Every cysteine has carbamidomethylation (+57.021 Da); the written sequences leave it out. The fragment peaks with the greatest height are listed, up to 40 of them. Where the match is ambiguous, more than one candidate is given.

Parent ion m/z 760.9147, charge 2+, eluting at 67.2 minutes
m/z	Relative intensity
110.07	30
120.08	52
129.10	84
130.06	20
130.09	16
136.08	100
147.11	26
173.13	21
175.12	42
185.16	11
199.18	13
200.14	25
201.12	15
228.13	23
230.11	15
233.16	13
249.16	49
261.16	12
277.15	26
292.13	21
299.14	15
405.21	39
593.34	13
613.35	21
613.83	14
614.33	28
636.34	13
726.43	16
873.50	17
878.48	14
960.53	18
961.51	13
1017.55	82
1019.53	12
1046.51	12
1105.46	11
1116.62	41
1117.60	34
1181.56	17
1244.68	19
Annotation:
175.12 y1
613.35 y5
726.43 y6
873.50 y7
960.53 y8
1017.55 y9
1116.62 y10
1244.68 y11
277.15 b2
405.21 b3
613.83 y11-H2O^2
614.33 y11-NH3^2
249.16 a2
200.14 int(QV-CO)
228.13 int(QV)
233.16 int(FI-CO)
261.16 int(FI)
292.13 int(YQ)
110.07 H immonium
120.08 F immonium
136.08 Y immonium
Proposed sequence: IYQVGSFITSHLR, probability 99%
Calculated mass: 1519.8147 Da
Backbone bonds with an ion: 8 of 12
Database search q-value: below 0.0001
Protein: Apolipophorins (100120378, A0A7M7G5E8)
Location: 564-576
Order not shown by the fragments: I1-Y2, T9-L12

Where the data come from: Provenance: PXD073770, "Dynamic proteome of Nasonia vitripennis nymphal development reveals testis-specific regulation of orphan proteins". Organism of origin: Nasonia vitripennis. The sample was digested using trypsin. The data come from Q Exactive HF.